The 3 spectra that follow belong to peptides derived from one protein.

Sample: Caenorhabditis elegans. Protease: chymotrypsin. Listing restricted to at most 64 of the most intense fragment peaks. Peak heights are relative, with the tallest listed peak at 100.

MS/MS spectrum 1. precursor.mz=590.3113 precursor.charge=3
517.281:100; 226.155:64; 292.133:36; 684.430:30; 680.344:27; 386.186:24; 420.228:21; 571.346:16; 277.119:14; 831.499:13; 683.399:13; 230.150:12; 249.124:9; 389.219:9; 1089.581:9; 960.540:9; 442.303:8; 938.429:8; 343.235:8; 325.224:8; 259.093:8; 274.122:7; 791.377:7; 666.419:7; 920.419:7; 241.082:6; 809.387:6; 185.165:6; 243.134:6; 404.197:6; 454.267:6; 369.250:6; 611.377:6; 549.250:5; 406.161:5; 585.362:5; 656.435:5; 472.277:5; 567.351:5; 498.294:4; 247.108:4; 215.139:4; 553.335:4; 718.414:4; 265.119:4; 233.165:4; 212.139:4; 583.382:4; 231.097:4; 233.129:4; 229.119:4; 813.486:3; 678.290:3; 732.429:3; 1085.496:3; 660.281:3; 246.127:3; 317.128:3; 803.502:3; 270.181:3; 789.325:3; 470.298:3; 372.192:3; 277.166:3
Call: TKLVELFEEYPKC(+57.02)L [secure]
Annotation:
517.281:100 (y4); 226.155:64 (internal-PK); 292.133:36 (y2); 684.430:30 (b6); 680.344:27 (y5); 386.186:24 (internal-PKC(+57.02)); 420.228:21 (y3); 571.346:16 (b5); 277.119:14 (internal-FE); 831.499:13 (b7); 683.399:13 (?); 230.150:12 (b2); 249.124:9 (internal-FE-CO); 389.219:9 (internal-YPK); 1089.581:9 (b9); 960.540:9 (b8); 442.303:8 (b4); 938.429:8 (y7); 343.235:8 (b3); 325.224:8 (b3-H2O); 259.093:8 (internal-EE); 274.122:7 (y2-H2O); 791.377:7 (y6-H2O); 666.419:7 (b6-H2O); 920.419:7 (y7-H2O); 241.082:6 (internal-EE-H2O); 809.387:6 (y6); 185.165:6 (?); 243.134:6 (internal-EL); 404.197:6 (?); 454.267:6 (?); 369.250:6 (?); 611.377:6 (?); 549.250:5 (internal-YPKC(+57.02)); 406.161:5 (internal-FEE); 585.362:5 (?); 656.435:5 (a6); 472.277:5 (?); 567.351:5 (?); 498.294:4 (?); 247.108:4 (?); 215.139:4 (internal-EL-CO); 553.335:4 (b5-H2O); 718.414:4 (?); 265.119:4 (?); 233.165:4 (?); 212.139:4 (b2-H2O); 583.382:4 (?); 231.097:4 (internal-EE-CO); 233.129:4 (?); 229.119:4 (internal-VE); 813.486:3 (b7-H2O); 678.290:3 (?); 732.429:3 (?); 1085.496:3 (y8); 660.281:3 (?); 246.127:3 (?); 317.128:3 (?); 803.502:3 (a7); 270.181:3 (?); 789.325:3 (?); 470.298:3 (internal-KLVE); 372.192:3 (?); 277.166:3 (?)

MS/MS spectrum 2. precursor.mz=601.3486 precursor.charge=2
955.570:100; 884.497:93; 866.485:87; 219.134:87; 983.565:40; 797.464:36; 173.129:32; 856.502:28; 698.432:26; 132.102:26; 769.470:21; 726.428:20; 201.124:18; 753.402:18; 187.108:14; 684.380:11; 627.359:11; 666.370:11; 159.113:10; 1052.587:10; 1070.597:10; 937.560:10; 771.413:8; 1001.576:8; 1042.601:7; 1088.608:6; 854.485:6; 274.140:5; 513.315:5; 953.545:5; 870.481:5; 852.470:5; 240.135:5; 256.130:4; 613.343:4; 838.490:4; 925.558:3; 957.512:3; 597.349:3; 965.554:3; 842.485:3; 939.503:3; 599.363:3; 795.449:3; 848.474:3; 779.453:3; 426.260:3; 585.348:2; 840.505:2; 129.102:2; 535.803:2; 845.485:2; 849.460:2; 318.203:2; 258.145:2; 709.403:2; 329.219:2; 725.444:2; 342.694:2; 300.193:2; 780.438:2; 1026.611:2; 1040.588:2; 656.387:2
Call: LSGVRNVASVSL [secure]
Annotation:
955.570:100 (a10); 884.497:93 (b9); 866.485:87 (b9-H2O); 219.134:87 (y2); 983.565:40 (b10); 797.464:36 (b8); 173.129:32 (a2); 856.502:28 (a9); 698.432:26 (a7); 132.102:26 (y1); 769.470:21 (a8); 726.428:20 (b7); 201.124:18 (b2); 753.402:18 (?); 187.108:14 (internal-SV); 684.380:11 (?); 627.359:11 (b6); 666.370:11 (?); 159.113:10 (internal-SV-CO); 1052.587:10 (b11-H2O); 1070.597:10 (b11); 937.560:10 (?); 771.413:8 (?); 1001.576:8 (y10); 1042.601:7 (a11); 1088.608:6 (y11); 854.485:6 (?); 274.140:5 (internal-SVS); 513.315:5 (b5); 953.545:5 (?); 870.481:5 (?); 852.470:5 (?); 240.135:5 (b3-H2O); 256.130:4 (internal-SVS-H2O); 613.343:4 (?); 838.490:4 (?); 925.558:3 (?); 957.512:3 (?); 597.349:3 (?); 965.554:3 (b10-H2O); 842.485:3 (?); 939.503:3 (?); 599.363:3 (a6); 795.449:3 (?); 848.474:3 (?); 779.453:3 (b8-H2O); 426.260:3 (?); 585.348:2 (?); 840.505:2 (?); 129.102:2 (?); 535.803:2 (b11^2+); 845.485:2 (y8); 849.460:2 (?); 318.203:2 (y3); 258.145:2 (b3); 709.403:2 (b7-NH3); 329.219:2 (?); 725.444:2 (?); 342.694:2 (?); 300.193:2 (y3-H2O); 780.438:2 (b8-NH3); 1026.611:2 (?); 1040.588:2 (?); 656.387:2 (?)

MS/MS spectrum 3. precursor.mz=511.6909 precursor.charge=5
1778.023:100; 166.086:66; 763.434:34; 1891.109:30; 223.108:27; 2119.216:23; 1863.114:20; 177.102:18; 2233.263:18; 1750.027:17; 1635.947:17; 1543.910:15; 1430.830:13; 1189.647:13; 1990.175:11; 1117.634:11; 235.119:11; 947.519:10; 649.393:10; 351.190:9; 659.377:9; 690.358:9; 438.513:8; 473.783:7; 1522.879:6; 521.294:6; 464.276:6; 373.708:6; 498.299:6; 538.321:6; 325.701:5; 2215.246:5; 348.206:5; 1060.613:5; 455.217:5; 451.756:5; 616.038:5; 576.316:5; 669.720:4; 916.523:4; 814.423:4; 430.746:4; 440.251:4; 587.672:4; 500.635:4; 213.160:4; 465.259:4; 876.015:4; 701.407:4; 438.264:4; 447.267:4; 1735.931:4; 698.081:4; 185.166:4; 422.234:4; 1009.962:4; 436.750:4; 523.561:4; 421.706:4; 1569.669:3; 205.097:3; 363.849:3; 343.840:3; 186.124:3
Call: RGHLGKNPSLEKLLPHIVENVGF [secure]
Annotation:
1778.023:100 (b16); 166.086:66 (y1); 763.434:34 (b7); 1891.109:30 (b17); 223.108:27 (y2); 2119.216:23 (b19); 1863.114:20 (a17); 177.102:18 (?); 2233.263:18 (b20); 1750.027:17 (a16); 1635.947:17 (?); 1543.910:15 (b14); 1430.830:13 (b13); 1189.647:13 (b11); 1990.175:11 (b18); 1117.634:11 (?); 235.119:11 (internal-PH); 947.519:10 (b9); 649.393:10 (b6); 351.190:9 (b3); 659.377:9 (b12^2+); 690.358:9 (internal-PHIVEN); 438.513:8 (?); 473.783:7 (?); 1522.879:6 (?); 521.294:6 (b5); 464.276:6 (b4); 373.708:6 (b7-NH3^2+); 498.299:6 (?); 538.321:6 (?); 325.701:5 (?); 2215.246:5 (b20-H2O); 348.206:5 (internal-LPH); 1060.613:5 (b10); 455.217:5 (?); 451.756:5 (?); 616.038:5 (?); 576.316:5 (internal-PHIVE); 669.720:4 (?); 916.523:4 (?); 814.423:4 (?); 430.746:4 (b8^2+); 440.251:4 (?); 587.672:4 (?); 500.635:4 (?); 213.160:4 (internal-IV); 465.259:4 (b9-H2O^2+); 876.015:4 (?); 701.407:4 (?); 438.264:4 (?); 447.267:4 (?); 1735.931:4 (?); 698.081:4 (?); 185.166:4 (internal-IV-CO); 422.234:4 (b8-NH3^2+); 1009.962:4 (?); 436.750:4 (?); 523.561:4 (?); 421.706:4 (?); 1569.669:3 (?); 205.097:3 (y2-H2O); 363.849:3 (?); 343.840:3 (?); 186.124:3 (internal-GK)

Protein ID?
Large ribosomal subunit protein uL10 (rplp-0, Q93572).

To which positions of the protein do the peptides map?
TKLVELFEEYPKCL (15-28), RGHLGKNPSLEKLLPHIVENVGF (66-88), LSGVRNVASVSL (216-227).

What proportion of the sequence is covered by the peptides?
Coverage 16% (49/312 residues).